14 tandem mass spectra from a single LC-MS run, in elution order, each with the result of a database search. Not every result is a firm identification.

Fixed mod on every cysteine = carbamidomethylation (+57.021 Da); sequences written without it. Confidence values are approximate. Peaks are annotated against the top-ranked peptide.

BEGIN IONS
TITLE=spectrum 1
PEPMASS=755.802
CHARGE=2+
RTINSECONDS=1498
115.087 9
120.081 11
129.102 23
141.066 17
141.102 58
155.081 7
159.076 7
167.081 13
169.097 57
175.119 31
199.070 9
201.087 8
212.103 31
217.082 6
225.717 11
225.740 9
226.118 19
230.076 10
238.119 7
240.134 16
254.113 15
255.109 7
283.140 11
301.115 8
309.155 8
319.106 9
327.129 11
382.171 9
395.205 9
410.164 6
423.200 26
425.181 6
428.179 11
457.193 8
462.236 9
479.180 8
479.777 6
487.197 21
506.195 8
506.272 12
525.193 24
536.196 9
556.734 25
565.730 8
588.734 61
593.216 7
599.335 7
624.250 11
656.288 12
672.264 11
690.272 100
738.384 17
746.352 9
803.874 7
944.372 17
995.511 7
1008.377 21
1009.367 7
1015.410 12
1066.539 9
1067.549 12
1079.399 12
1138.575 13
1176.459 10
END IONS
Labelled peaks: no assignments
Candidate peptides: no peptide assigned

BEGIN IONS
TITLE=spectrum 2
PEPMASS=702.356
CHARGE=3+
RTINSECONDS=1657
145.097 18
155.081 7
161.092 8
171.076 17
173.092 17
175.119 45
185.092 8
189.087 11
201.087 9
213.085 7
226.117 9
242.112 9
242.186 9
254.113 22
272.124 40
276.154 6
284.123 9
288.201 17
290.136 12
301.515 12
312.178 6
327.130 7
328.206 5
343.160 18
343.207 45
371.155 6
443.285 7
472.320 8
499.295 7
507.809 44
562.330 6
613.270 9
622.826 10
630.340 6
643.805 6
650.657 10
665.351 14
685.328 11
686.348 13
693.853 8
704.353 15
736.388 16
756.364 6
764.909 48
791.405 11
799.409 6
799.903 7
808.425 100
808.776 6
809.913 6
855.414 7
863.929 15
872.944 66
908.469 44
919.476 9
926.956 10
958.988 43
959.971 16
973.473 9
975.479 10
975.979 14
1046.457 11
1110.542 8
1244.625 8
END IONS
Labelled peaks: no assignments
Candidate peptides: unidentified

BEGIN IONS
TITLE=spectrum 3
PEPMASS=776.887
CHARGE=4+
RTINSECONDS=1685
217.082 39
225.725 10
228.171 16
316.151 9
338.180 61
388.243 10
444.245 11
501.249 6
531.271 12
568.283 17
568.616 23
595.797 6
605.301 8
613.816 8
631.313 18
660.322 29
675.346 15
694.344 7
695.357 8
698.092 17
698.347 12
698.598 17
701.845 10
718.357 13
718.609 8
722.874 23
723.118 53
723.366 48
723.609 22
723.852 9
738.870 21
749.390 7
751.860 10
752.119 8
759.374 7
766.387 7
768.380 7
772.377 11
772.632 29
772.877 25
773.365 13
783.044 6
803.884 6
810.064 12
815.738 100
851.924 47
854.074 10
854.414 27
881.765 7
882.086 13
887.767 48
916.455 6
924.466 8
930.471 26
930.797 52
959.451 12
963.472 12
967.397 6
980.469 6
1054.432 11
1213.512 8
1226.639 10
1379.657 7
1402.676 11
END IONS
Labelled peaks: no assignments
Candidate peptides: unknown

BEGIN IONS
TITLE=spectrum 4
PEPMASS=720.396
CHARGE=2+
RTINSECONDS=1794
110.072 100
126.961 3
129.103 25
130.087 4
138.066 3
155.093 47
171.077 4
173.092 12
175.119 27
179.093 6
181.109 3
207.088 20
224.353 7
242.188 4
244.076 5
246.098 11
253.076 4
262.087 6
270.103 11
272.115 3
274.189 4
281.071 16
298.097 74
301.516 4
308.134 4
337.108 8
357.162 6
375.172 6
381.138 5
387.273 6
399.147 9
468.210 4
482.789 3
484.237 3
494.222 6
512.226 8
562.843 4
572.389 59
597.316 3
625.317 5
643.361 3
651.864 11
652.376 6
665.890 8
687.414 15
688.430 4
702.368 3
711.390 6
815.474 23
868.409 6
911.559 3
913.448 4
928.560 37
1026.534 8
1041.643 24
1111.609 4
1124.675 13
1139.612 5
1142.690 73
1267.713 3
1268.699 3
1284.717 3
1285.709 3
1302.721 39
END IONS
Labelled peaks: no assignments
Candidate peptides: no peptide assigned

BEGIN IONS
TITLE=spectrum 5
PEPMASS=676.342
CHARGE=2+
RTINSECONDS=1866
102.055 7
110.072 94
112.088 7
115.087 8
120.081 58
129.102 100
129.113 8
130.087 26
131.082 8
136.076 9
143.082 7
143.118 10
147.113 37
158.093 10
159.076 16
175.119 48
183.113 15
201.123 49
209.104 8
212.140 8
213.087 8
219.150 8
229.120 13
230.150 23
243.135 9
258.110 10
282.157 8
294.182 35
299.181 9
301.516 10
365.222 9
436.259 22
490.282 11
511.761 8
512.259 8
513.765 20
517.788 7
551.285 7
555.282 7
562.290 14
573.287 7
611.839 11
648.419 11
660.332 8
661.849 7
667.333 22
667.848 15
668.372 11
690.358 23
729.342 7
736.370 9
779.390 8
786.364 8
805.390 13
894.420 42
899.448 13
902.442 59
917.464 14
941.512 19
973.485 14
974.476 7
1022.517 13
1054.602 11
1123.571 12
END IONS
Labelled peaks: no assignments
Candidate peptides: none found

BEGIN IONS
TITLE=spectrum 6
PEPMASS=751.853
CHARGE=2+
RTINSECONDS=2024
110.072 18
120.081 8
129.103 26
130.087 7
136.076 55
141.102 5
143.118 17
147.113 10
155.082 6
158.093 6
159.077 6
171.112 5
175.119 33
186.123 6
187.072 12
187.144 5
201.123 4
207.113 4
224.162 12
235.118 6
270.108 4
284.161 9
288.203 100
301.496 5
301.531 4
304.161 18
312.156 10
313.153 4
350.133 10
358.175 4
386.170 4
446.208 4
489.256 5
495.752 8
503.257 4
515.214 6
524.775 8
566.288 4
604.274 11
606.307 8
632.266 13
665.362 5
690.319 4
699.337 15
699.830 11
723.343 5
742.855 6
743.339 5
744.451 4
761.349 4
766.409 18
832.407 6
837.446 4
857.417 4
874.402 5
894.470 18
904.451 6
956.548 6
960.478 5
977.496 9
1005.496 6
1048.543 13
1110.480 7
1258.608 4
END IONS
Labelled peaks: no assignments
Candidate peptides: no confident match

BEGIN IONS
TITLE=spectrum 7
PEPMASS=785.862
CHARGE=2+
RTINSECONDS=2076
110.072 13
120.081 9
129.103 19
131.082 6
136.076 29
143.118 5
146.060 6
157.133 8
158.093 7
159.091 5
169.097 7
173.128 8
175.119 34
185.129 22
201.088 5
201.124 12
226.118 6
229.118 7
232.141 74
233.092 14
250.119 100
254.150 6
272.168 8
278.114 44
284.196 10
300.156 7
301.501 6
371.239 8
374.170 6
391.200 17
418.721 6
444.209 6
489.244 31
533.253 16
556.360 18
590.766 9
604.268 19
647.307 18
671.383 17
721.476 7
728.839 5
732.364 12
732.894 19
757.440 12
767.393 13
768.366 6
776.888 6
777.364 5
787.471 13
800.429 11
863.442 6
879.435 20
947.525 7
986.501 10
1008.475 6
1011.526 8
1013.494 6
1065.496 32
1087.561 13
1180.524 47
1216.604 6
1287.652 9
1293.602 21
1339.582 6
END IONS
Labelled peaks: 175.12 is y1 +R | 647.31 is y6 | 1065.50 is y10 | 533.25 is y10(2+) | 1180.52 is y11 +D | 590.77 is y11(2+) | 1293.60 is y12 +L | 278.11 is b3 +YGG | 391.20 is b4 +L | 158.09 is y1-NH3 | 250.12 is a3 | 136.08 is imm Y
Candidate peptides:
- YGGLDYAPSADQASR - 65%
- something unlisted - 35%

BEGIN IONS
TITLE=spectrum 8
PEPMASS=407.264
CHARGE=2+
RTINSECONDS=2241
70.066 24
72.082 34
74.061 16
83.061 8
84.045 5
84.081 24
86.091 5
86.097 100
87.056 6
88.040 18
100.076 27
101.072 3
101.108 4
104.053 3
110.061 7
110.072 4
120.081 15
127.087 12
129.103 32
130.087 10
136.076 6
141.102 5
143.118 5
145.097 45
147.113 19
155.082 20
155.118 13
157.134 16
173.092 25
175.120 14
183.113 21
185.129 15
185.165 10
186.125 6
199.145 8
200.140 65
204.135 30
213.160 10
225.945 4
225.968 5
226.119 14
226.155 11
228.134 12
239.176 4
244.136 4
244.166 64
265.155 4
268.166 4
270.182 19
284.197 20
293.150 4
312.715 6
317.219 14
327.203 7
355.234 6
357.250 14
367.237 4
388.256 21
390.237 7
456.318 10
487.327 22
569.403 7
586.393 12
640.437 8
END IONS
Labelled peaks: 147.11 is y1 +K | 204.14 is y2 +G | 317.22 is y3 +I | 388.26 is y4 +A | 487.33 is y5 +V | 244.17 is y5(2+) | 586.39 is y6 +V | 228.13 is b2 +NL | 327.20 is b3 +V | 129.10 is y1-H2O | 130.09 is y1-NH3 | 186.13 is y2-H2O | 87.06 is a1 | 200.14 is a2 | 157.13 is internal AI-CO | 185.13 is internal AI | 185.17 is internal LV-CO | 199.15 is internal VV | 213.16 is internal LV | 270.18 is internal VVA | 284.20 is internal VAI | 72.08 is imm V | 84.08 is imm K-NH3 | 86.10 is imm L/I | 101.11 is imm K
Candidate peptides:
- NLVVAIGK - 90%
Probable co-eluting peptide: ATALVLPK/2 at m/z 406.77, with 173.09 is b2 | 357.25 is y3 | 456.32 is y4 | 569.40 is y5 | 640.44 is y6

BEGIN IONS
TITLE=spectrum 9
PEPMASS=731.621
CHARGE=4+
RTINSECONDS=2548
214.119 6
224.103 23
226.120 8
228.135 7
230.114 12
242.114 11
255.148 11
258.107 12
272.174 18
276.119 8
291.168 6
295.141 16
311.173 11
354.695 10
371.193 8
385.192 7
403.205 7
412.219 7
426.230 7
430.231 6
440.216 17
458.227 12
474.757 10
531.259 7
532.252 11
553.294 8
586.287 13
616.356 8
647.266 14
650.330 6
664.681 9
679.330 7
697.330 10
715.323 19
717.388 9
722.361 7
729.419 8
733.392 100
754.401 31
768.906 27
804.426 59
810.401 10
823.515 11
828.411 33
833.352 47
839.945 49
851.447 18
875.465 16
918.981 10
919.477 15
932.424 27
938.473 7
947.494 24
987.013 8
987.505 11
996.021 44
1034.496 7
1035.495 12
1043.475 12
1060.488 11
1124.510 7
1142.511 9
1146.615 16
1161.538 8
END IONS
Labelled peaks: no assignments
Candidate peptides: unidentified

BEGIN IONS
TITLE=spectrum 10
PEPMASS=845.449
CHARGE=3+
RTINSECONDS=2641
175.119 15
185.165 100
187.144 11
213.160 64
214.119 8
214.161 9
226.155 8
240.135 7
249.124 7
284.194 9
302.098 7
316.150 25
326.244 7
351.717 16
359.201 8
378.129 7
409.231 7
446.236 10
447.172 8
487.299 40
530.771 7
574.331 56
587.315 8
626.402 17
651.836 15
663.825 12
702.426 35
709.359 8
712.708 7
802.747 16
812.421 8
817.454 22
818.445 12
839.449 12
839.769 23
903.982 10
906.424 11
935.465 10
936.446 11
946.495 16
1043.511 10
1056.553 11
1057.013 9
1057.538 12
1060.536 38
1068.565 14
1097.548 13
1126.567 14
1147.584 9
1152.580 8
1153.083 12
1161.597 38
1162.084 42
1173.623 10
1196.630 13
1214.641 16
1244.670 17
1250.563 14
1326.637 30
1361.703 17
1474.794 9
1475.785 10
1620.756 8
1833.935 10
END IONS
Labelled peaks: no assignments
Candidate peptides: unidentified

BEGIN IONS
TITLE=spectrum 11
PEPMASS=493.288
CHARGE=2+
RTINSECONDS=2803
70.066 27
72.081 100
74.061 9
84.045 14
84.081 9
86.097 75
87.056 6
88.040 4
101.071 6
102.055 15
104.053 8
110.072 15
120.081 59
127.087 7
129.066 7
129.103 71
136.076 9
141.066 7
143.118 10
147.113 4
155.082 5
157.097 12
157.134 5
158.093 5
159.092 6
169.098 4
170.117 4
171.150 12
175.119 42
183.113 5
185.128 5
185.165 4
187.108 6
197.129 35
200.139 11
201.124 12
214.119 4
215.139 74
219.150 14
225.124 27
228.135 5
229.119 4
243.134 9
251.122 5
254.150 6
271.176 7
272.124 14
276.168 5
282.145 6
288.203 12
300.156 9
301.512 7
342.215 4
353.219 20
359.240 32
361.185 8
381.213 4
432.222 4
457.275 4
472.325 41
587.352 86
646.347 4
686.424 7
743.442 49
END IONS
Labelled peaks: 175.12 is y1 +R | 288.20 is y2 +L | 359.24 is y3 +A | 472.33 is y4 +I | 587.35 is y5 +D | 686.42 is y6 +V | 743.44 is y7 +G | 243.13 is b2 +EL | 300.16 is b3 +G | 158.09 is y1-NH3 | 271.18 is y2-NH3 | 342.22 is y3-NH3 | 225.12 is b2-H2O | 282.15 is b3-H2O | 381.21 is b4-H2O | 102.06 is a1 | 215.14 is a2 | 129.10 is internal GV-CO | 157.10 is internal GV | 157.13 is internal IA-CO | 185.13 is internal IA | 201.12 is internal DI-CO | 229.12 is internal DI | 272.12 is internal GVD | 72.08 is imm V | 84.05 is imm E-H2O | 86.10 is imm L/I | 88.04 is imm D
Candidate peptides:
- ELGVDIALR - 99%

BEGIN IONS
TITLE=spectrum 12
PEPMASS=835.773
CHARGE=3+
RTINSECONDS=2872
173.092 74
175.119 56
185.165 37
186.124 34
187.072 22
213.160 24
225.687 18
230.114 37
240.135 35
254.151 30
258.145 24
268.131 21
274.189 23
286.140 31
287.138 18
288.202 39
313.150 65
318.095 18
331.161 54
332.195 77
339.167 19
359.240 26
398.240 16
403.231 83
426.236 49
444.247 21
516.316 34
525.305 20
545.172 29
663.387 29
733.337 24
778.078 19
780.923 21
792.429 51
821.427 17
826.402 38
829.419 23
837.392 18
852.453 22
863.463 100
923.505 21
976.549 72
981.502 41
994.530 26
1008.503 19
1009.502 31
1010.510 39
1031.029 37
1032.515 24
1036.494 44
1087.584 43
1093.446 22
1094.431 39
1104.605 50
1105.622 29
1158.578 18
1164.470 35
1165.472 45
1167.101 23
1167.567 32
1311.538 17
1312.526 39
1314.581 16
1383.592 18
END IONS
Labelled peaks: no assignments
Candidate peptides: unidentified

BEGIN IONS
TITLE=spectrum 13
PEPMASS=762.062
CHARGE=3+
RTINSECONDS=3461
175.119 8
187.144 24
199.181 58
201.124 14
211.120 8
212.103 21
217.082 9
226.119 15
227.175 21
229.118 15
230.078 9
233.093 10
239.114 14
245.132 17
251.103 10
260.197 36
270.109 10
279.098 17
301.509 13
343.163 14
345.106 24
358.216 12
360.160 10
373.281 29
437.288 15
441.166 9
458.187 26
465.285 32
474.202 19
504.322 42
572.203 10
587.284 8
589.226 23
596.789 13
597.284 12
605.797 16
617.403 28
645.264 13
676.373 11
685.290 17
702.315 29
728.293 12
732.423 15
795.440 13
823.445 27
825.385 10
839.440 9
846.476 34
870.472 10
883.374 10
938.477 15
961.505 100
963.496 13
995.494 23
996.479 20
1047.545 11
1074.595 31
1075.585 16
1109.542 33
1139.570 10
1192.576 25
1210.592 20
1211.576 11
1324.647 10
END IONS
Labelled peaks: no assignments
Candidate peptides: no peptide assigned

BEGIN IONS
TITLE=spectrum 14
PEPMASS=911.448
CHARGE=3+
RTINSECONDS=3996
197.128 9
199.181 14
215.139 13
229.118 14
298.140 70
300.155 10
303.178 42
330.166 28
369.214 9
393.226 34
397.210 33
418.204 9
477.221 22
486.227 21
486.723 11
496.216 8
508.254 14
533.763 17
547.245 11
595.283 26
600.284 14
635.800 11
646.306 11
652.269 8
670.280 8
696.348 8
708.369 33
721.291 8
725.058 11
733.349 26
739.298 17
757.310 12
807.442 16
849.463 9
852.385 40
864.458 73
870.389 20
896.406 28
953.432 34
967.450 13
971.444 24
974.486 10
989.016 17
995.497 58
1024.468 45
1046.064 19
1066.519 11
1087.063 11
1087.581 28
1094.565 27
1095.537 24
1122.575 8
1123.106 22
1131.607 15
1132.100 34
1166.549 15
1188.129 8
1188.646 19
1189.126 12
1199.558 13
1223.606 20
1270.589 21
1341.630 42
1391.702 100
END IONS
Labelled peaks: no assignments
Candidate peptides: unknown
Part of the spectrum fits: ILTDNGVRPSVLMGHSLGEITALVAAGAYSVEDGAR/4 at m/z 910.73, with 303.18 is y3 | 418.20 is y4 | 547.25 is y5 | 733.35 is y7 | 896.41 is y8 | 967.45 is y9 | 1024.47 is y10 | 1166.55 is y12

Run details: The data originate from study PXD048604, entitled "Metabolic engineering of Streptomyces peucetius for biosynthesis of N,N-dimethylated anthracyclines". Origin (species): Streptomyces peucetius subsp. caesius. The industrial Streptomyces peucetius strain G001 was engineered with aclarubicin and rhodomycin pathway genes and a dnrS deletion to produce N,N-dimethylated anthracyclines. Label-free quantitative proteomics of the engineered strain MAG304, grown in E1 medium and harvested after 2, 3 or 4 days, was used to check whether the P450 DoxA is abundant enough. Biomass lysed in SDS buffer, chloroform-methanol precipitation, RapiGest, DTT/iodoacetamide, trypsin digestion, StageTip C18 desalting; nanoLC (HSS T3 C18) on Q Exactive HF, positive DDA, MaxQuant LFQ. Proteolysis was carried out with trypsin. Instrument and fragmentation method: Q Exactive HF, HCD.